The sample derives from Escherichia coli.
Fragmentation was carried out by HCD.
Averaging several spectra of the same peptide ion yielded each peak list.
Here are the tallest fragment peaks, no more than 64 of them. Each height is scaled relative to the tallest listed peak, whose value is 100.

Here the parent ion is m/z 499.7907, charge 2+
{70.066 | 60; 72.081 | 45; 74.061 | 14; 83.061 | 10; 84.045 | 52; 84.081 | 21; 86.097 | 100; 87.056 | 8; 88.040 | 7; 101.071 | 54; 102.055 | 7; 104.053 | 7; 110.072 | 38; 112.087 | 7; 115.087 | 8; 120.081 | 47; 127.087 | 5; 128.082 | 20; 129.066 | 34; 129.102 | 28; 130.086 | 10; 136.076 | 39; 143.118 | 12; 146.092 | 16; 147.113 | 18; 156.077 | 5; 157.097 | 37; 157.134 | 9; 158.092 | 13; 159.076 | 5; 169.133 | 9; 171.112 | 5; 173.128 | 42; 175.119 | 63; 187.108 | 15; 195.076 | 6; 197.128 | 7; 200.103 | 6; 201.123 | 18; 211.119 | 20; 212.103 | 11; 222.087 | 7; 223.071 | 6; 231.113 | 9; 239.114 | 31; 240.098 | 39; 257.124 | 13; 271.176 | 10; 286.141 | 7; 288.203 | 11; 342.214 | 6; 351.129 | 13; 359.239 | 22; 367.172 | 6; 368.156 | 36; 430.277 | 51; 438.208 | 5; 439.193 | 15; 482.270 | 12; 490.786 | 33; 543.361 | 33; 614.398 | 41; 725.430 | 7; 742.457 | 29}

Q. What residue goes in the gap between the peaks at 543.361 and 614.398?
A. They sit 71.037 apart, and that matches alanine (A) (residue mass 71.037).

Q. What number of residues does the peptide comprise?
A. The peptide has 9 residues.

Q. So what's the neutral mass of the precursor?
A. In daltons, 997.567, from (m/z − 1.00728) × 2.

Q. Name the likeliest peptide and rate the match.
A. QQQALAALR (prob. 99%)

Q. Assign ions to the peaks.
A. imm(Q-NH3) 84.045; imm(L/I) 86.097; a1 101.071; imm(R-NH3) 112.087; y1-NH3 158.092; y1 175.119; QA internal 200.103; b2-H2O 239.114; b2-NH3 240.098; b2 257.124; y2-NH3 271.176; y2 288.203; y3-NH3 342.214; y3 359.239; b3-H2O 367.172; b3-NH3 368.156; y4 430.277; b4-H2O 438.208; b4-NH3 439.193; p-H2O^2+ 490.786; y5 543.361; y6 614.398; y7-NH3 725.430; y7 742.457